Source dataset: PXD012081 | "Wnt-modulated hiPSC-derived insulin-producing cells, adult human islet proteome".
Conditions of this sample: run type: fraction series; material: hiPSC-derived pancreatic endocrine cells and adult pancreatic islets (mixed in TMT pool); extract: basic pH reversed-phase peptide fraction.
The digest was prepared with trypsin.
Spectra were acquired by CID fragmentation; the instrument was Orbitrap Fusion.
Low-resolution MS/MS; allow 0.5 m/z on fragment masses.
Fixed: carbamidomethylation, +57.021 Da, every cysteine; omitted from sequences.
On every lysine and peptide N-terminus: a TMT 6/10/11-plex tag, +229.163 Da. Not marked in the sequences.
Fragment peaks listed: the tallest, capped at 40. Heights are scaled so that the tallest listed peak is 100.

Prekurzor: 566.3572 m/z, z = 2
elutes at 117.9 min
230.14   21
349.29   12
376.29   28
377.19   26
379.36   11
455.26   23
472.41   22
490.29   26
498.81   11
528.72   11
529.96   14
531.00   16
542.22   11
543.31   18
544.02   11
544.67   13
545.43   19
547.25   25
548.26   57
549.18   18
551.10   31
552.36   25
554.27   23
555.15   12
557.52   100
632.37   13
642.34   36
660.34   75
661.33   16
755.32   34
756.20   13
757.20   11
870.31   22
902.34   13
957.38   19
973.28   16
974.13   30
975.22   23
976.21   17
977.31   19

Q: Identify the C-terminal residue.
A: Arginine (R).

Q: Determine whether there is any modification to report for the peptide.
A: None to report.

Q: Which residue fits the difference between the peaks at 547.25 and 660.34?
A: The peaks are 113.09 apart, matching leucine or isoleucine (L/I) with residue mass 113.08.

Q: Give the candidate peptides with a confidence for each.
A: FIGLPLSR
Match probability: 99%

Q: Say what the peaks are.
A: 349.29 a1; 377.19 b1; 490.29 b2; 547.25 b3; 557.52 precursor-H2O^2; 632.37 a4; 642.34 y6; 660.34 b4; 661.33 b4+i; 755.32 y7; 756.20 y7+i; 957.38 b7

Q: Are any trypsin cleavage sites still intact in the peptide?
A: The peptide contains none.

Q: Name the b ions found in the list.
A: b1, b2, b3, b4 and b7.